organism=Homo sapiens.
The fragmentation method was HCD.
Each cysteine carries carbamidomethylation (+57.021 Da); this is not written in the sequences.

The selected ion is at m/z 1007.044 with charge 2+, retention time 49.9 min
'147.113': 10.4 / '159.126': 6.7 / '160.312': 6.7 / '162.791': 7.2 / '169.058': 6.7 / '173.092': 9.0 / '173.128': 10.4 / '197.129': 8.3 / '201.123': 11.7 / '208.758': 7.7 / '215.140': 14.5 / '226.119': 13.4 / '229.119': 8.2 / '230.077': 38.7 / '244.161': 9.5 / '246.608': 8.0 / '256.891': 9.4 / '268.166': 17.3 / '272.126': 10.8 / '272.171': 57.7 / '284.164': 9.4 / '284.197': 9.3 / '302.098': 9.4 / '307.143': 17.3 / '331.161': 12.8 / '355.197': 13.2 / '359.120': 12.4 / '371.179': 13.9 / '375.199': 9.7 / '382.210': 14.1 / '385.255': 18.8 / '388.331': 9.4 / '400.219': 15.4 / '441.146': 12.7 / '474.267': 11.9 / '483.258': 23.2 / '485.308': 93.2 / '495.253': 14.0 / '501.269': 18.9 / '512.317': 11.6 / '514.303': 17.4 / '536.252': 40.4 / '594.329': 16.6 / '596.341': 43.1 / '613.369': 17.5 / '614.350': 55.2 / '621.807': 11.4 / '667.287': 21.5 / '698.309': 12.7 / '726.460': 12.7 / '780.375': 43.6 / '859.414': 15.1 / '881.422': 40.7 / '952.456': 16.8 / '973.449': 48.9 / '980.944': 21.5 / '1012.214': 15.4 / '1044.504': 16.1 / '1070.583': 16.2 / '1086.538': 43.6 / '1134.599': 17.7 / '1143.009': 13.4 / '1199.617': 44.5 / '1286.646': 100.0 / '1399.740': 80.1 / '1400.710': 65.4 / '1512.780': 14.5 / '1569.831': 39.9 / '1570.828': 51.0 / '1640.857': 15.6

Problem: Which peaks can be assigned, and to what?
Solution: y1 at 147.113, y4 at 485.308, y8 at 973.449, y9 at 1086.538, y10 at 1199.617, y11 at 1286.646, y14 at 1569.831, y15 at 1640.857, b2 at 215.140, b6 at 501.269, b7 at 614.350, b14 at 1399.740, b2-H2O at 197.129, b3-H2O at 284.164, b4-H2O at 355.197, b6-H2O at 483.258, b7-H2O at 596.341, internal IS-CO at 173.128, internal IS at 201.123, internal PQ at 226.119, internal LD at 229.119, internal GII at 284.197, internal TSAA at 331.161, y14 13C at 1570.828

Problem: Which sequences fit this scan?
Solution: ITSAAGIISLLDEDEPQLK (prob. 0.99)